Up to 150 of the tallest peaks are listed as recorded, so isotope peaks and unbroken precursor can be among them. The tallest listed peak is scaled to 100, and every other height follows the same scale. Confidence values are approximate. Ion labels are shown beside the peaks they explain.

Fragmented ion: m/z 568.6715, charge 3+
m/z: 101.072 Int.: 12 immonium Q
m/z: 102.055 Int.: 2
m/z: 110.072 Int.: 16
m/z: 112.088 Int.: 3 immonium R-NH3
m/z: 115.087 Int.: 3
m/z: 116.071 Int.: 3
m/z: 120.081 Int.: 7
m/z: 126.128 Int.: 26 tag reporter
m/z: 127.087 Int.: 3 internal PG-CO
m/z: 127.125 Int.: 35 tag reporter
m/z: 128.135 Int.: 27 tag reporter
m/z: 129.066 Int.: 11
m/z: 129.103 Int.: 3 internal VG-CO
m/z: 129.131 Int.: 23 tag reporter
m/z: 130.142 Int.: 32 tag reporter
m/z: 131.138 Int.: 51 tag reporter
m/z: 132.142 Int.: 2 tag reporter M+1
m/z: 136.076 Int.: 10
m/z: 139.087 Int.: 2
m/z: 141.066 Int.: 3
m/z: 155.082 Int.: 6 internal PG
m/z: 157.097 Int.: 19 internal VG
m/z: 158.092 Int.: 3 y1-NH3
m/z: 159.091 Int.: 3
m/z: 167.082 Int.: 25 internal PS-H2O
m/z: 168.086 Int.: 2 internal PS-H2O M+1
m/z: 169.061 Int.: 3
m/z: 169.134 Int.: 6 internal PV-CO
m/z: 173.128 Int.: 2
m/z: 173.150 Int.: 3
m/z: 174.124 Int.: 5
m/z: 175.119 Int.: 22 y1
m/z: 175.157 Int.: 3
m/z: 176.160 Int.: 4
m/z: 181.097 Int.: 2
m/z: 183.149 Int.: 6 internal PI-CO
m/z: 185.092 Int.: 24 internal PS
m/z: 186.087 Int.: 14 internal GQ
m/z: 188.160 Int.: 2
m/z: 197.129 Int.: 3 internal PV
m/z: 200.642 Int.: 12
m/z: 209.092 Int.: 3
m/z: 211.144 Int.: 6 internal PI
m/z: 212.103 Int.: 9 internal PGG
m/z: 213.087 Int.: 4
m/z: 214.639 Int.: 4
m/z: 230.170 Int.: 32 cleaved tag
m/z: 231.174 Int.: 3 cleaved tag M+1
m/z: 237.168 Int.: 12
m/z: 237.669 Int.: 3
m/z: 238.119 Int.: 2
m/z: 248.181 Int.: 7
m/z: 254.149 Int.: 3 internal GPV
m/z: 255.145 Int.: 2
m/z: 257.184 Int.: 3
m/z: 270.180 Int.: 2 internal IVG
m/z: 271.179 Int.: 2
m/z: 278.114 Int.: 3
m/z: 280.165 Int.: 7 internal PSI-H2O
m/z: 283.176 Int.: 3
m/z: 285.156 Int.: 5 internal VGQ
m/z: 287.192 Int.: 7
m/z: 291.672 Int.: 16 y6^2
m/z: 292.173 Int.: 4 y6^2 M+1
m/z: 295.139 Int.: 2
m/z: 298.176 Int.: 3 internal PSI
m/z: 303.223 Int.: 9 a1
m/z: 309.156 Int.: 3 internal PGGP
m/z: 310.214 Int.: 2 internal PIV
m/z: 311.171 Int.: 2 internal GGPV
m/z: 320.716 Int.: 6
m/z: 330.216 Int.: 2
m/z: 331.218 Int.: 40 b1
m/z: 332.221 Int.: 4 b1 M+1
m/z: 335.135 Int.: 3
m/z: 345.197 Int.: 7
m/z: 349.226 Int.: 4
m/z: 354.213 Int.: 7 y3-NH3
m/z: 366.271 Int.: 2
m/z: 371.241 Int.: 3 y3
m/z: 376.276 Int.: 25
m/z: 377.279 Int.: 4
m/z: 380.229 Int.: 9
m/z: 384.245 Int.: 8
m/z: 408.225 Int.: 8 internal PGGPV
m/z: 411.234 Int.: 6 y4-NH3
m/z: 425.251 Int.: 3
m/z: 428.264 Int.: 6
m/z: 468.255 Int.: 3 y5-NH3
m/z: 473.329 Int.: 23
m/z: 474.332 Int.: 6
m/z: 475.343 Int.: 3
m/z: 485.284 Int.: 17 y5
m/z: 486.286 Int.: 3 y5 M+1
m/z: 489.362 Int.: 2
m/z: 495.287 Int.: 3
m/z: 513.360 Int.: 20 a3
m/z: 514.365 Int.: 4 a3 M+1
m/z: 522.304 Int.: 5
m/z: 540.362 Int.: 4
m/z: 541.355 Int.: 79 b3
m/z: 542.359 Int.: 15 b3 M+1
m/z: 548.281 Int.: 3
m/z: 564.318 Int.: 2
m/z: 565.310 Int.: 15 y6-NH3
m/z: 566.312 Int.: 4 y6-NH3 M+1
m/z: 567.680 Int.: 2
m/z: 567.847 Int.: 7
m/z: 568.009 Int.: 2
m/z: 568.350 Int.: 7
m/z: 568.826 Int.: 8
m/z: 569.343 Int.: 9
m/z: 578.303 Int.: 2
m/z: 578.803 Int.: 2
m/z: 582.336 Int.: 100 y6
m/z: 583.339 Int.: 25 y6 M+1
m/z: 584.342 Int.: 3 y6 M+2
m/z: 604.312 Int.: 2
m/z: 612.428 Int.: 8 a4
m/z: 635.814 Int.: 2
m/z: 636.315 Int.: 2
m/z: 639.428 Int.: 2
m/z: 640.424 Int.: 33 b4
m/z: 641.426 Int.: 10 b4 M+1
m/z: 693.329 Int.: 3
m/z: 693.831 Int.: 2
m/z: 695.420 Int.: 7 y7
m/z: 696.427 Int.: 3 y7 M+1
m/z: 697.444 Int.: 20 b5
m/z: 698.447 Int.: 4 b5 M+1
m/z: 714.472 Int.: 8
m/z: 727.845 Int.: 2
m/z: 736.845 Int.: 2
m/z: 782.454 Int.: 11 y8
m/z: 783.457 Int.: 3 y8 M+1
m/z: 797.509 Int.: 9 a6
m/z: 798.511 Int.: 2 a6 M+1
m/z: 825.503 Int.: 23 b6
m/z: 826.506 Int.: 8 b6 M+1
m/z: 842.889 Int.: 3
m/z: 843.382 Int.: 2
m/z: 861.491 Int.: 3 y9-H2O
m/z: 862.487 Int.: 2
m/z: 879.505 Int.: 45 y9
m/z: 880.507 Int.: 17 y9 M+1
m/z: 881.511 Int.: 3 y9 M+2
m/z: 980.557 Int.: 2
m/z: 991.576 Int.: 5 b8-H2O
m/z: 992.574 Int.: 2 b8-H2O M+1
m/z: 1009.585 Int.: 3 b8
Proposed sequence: (+229.16)-TPIVGQPSIPGGPVR 99%
Modifications: a TMT 6/10/11-plex tag on the N-terminus
Formula: C74[13C]4H131N20[15N]O21
Calculated mass: 1702.9933 Da
Mass error: -0.4 ppm
Bond coverage: 11 of 14
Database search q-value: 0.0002
Residues whose order the peaks leave open: P2-I3, P13-V14

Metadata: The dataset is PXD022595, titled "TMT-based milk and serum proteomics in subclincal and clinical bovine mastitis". The sample derives from Bos taurus. BCA protein assay; 35 µg protein reduced (DTT), alkylated (IAA), acetone-precipitated, trypsin-digested; TMT sixplex labelling with pooled internal standard; DDA LC-MS/MS on Q Exactive. Recorded for this sample: material: serum. Proteins were digested with trypsin. Instrument for these spectra: Q Exactive.